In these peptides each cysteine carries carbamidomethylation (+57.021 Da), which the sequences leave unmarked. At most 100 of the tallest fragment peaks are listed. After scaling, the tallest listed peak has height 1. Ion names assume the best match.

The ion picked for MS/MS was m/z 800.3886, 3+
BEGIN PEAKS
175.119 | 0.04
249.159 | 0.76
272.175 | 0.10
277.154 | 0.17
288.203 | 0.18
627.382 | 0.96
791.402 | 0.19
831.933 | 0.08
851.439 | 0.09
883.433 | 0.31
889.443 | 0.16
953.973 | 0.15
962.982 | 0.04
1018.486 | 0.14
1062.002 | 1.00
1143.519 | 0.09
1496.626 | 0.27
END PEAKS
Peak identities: 175.119 (y1); 249.159 (a2); 277.154 (b2); 288.203 (y2); 627.382 (y5); 831.933 (y14^2+); 889.443 (y15^2+); 953.973 (y16^2+); 1018.486 (y17^2+); 1062.002 (y18^2+)
Assignment: LYSEEDFNSRPAFTDPEILR (0.90)
Modifications: none
Elemental formula: C107H159N27O36
Protein match: RNA helicase (hrpA, Q88EC0)
Residues: 416-435
Measured neutral mass: 2398.144 Da

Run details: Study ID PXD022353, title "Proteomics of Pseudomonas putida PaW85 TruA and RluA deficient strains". The sample was obtained from Pseudomonas putida KT2440. Recorded for this sample: strain: PaW85 (KT2440 isogenic); material: whole cells; genotype: truA deletion; medium: M9 glucose + casamino acids; time: mid-log phase. The protease used was trypsin. Tandem mass spectra were obtained on LTQ Orbitrap XL.